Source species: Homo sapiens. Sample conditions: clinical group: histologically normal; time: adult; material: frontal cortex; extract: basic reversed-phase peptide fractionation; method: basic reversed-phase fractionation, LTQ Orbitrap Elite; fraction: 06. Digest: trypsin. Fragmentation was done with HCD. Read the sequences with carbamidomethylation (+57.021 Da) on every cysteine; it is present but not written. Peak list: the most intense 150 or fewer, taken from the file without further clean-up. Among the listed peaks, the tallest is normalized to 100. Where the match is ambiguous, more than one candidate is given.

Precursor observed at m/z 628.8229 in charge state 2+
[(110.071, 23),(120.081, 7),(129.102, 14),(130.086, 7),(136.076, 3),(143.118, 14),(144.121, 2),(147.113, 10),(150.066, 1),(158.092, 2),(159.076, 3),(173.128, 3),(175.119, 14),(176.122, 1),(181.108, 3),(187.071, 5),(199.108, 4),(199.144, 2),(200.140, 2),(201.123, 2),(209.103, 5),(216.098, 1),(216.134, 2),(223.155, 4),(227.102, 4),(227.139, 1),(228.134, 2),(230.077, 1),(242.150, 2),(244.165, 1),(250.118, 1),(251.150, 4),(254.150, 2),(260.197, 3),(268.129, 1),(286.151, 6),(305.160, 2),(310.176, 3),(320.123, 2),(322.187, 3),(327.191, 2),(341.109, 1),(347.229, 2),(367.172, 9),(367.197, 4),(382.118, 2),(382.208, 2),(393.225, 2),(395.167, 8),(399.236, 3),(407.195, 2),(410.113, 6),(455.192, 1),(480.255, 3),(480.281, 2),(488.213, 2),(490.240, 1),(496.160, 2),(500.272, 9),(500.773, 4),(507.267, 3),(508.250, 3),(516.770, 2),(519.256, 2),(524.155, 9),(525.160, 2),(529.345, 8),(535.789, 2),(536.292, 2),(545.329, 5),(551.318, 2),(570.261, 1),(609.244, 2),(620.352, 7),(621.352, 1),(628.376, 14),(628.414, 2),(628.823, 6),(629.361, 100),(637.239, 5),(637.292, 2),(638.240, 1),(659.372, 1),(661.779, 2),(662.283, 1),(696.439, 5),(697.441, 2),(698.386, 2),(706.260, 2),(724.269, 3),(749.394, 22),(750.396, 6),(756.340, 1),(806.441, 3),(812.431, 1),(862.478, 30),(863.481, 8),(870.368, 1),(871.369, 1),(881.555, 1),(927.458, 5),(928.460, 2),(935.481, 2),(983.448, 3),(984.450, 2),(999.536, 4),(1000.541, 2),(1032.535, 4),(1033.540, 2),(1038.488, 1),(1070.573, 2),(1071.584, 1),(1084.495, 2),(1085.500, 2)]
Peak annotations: 110.071 [Imm-H], 120.081 [Imm-F], 158.092 [y1-NH3+], 159.076 [a2+], 175.119 [y1+], 176.122 [y1+ isotope], 187.071 [b2+], 305.160 [y2-NH3+], 322.187 [y2+], 367.172 [a4+], 393.225 [y3+], 395.167 [b4+], 480.255 [a5+], 490.240 [b5-H2O+], 500.272 [y8++], 500.773 [y8++ isotope], 507.267 [y4+], 508.250 [b5+], 535.789 [y9++], 536.292 [y9++ isotope], 620.352 [y5+], 621.352 [y5+ isotope], 628.823 [parent++], 637.292 [b6+], 749.394 [y6+], 750.396 [y6+ isotope], 862.478 [y7+], 863.481 [y7+ isotope], 999.536 [y8+], 1000.541 [y8+ isotope], 1070.573 [y9+], 1071.584 [y9+ isotope]
ID: GEAHLELNAFR
Probability: 99%
Mods: none | Chemical formula: C55H85N17O17 | Calculated mass: 1255.6309 Da | Share of listed intensity explained: 36% | Precursor neutral mass: 1255.631 Da